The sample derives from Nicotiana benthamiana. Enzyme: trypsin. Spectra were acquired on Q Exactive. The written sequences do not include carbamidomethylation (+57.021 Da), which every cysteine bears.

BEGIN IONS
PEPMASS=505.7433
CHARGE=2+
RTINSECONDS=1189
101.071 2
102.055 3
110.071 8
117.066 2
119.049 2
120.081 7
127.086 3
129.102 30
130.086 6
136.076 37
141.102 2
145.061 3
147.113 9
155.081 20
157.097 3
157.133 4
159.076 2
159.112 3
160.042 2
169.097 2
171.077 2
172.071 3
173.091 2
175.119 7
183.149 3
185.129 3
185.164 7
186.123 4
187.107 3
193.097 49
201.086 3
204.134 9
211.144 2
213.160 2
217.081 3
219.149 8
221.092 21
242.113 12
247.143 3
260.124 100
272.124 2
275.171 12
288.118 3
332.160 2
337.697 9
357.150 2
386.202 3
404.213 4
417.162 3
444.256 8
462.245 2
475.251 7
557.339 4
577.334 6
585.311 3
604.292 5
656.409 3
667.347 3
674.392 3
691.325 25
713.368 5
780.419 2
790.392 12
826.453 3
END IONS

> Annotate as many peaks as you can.
147.113 -> y1 | 204.134 -> y2 | 275.171 -> y3 | 404.213 -> y4 | 475.251 -> y5 | 604.292 -> y6 | 691.325 -> y7 | 790.392 -> y8 | 221.092 -> b2 | 129.102 -> y1-H2O | 130.086 -> y1-NH3 | 186.123 -> y2-H2O | 187.107 -> y2-NH3 | 386.202 -> y4-H2O | 193.097 -> a2 | 272.124 -> internal-AEA | 288.118 -> internal-SEA | 417.162 -> internal-SEAE | 102.055 -> immonium E | 136.076 -> immonium Y

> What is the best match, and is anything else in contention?
GYVSEAEAGK
How sure: 99%

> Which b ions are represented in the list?
b2.

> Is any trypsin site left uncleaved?
No missed sites.